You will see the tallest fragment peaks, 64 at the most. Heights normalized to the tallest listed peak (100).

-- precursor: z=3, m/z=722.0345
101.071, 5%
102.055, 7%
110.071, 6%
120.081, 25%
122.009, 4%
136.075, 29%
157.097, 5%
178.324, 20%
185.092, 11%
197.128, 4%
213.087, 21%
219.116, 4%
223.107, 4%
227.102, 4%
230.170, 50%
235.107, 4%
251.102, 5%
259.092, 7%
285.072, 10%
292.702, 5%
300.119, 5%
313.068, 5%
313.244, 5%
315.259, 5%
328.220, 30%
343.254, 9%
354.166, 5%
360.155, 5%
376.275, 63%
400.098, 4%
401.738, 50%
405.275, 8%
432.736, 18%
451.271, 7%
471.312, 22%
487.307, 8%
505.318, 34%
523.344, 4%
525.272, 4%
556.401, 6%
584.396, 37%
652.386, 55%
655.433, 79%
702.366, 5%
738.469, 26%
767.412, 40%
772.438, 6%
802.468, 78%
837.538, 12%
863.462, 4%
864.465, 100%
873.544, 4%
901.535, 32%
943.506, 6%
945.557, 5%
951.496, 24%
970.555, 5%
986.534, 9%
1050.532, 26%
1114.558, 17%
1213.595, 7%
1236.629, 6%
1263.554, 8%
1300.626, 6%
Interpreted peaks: 101.071: Imm-Q, 102.055: Imm-E, 120.081: Imm-F, 136.075: Imm-Y, 157.097: int SP-28, 185.092: int SP, 213.087: int PD, 223.107: int YS-28, 230.170: intact tag, 251.102: int YS, 285.072: int C[Methylthio]Y-28, 300.119: int SPD, 313.068: int C[Methylthio]Y, 315.259: a1, 343.254: b1, 360.155: int PDF, 376.275: y1, 400.098: int C[Methylthio]YS, 432.736: y5^2, 471.312: b2, 487.307: y2-18, 505.318: y2, 556.401: a3, 584.396: b3, 652.386: y3, 655.433: b4, 738.469: b5-64, 767.412: y4, 802.468: b5, 837.538: b6-64, 864.465: y5, 873.544: a6, 901.535: b6, 951.496: y6, 986.534: b7-64, 1050.532: b7, 1114.558: y7, 1213.595: b8, 1236.629: b9-64, 1263.554: y8, 1300.626: b9
Best candidate: [TMT6plex]-IQLAM[Oxidation]VC[Methylthio]YSPDFEK[TMT6plex] (0.99)
Molecular formula: C91[13C]8H156N18[15N]2O27S3; Calculated monoisotopic mass: 2163.0820 Da; Precursor error: -0.2 ppm; Intensity explained: 82%; Bonds covered: 13 of 13; Precursor neutral mass: 2163.082 Da; Stretches of unproven order: none

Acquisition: The material is from Mus musculus. The sample: strain: C57BL/6J; material: quadriceps muscle; extract: TiO2 phosphopeptide enrichment (acetyl-lysine flow-through); sex: female; mixed groups: young, aged, aged + Corylin, pooled reference. The protein sample was treated with trypsin for digestion. The instrument in this experiment was Orbitrap Fusion Lumos.